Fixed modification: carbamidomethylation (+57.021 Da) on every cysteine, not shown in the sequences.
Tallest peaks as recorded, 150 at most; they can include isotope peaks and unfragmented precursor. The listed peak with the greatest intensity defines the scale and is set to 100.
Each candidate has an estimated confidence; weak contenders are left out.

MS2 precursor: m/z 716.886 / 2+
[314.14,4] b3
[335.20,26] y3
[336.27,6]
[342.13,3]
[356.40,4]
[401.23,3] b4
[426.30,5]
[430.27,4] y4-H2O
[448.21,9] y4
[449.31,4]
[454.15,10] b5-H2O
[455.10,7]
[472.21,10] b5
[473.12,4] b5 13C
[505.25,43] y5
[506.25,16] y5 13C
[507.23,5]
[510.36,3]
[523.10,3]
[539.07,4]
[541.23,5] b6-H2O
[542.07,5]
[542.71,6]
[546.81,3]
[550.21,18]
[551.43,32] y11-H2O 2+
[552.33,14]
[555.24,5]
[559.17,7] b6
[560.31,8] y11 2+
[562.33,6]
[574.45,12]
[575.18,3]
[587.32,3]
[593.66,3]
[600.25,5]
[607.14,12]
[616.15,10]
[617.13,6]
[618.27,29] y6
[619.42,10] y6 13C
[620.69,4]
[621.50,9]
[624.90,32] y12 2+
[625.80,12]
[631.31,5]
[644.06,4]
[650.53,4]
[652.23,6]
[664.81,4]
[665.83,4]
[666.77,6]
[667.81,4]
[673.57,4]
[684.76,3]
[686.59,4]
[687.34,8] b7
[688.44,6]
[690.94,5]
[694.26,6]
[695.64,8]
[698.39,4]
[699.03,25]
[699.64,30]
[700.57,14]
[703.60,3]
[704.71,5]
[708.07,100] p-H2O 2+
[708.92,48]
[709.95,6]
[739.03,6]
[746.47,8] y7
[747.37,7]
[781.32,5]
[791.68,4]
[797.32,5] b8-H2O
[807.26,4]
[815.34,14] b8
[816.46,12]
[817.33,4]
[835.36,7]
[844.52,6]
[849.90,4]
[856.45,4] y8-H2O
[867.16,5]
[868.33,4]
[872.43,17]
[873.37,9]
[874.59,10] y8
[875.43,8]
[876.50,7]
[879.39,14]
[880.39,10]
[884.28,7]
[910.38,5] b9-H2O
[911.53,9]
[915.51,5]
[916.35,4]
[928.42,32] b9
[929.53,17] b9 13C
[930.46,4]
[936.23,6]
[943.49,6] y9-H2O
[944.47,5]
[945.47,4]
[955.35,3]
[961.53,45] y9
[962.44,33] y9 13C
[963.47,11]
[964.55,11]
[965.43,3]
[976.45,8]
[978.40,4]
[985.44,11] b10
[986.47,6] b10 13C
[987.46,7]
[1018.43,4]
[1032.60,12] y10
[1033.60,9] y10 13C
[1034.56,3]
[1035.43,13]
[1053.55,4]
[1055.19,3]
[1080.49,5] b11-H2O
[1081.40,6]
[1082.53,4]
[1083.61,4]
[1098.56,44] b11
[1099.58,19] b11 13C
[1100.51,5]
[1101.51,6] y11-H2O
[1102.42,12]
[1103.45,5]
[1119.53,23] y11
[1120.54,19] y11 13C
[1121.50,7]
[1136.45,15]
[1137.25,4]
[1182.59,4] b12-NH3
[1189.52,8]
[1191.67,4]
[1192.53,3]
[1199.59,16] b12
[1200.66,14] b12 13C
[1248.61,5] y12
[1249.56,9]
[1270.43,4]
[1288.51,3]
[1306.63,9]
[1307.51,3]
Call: AIESASQQLGLTSK (confidence 99%)
Mods: none | Explained intensity: 50% | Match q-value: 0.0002 | Protein: Peptidase M20 dimerisation domain-containing protein (KP509_33G047900, A0A8T2QQI1) | Position in protein: 383-396

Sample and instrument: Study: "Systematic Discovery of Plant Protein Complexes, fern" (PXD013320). Origin (species): Ceratopteris richardii. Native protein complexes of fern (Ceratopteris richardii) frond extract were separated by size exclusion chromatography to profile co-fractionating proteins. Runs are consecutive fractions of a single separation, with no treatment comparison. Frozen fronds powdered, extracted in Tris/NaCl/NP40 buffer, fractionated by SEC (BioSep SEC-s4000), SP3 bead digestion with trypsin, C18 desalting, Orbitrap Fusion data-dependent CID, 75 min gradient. Sample details: run type: fraction series; material: frond extract; extract: native extract, size exclusion chromatography. The proteins underwent trypsin digestion. Instrument for these spectra: Orbitrap Fusion. Fragment masses are of low resolution, good to about 0.5 m/z.